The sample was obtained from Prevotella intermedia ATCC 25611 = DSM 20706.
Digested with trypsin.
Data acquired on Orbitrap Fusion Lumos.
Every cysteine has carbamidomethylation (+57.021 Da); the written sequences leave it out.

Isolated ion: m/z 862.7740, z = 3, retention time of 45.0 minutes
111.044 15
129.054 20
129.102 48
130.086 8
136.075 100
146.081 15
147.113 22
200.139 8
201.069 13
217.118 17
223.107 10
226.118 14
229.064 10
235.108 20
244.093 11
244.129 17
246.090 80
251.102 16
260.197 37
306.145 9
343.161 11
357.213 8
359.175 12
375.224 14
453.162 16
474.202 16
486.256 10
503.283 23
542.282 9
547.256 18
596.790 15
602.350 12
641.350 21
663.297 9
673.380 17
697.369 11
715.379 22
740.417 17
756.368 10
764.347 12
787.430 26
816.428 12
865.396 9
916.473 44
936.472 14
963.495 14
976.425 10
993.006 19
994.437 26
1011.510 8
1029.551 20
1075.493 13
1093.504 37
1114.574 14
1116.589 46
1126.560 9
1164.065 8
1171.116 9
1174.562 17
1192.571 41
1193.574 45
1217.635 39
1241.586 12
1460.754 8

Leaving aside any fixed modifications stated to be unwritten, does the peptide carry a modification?
The answer is no.

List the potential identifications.
#1 MNIDKLTFYDKTSIENAVQDIK	99%

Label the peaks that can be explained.
y1-H2O = 129.102; y1-NH3 = 130.086; immonium Y = 136.075; y1 = 147.113; b2-NH3 = 229.064; EN internal = 244.093; DK internal = 244.129; b2 = 246.090; y2 = 260.197; NID internal = 343.161; y3-H2O = 357.213; b3 = 359.175; y3 = 375.224; b4 = 474.202; y4-NH3 = 486.256; y4 = 503.283; y5 = 602.350; b6-H2O = 697.369; b6 = 715.379; y7 = 787.430; b7 = 816.428; y8 = 916.473; y16²⁺ = 936.472; b8 = 963.495; y9 = 1029.551; y19²⁺ = 1114.574; y10 = 1116.589; b9 = 1126.560; b20²⁺ = 1164.065; y20²⁺ = 1171.116; y11 = 1217.635; b10 = 1241.586; y13 = 1460.754

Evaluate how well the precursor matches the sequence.
Compared with the calculated m/z (862.7755), the error amounts to -1.8 ppm.

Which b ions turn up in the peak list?
b2, b3, b4, b6, b7, b8, b9, b10 and b20.

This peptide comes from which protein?
Peptidase M6 (CUB97_03000, A0A2M8M7Z6), residues 502 to 523; the same sequence is also encoded elsewhere (other genes: 13).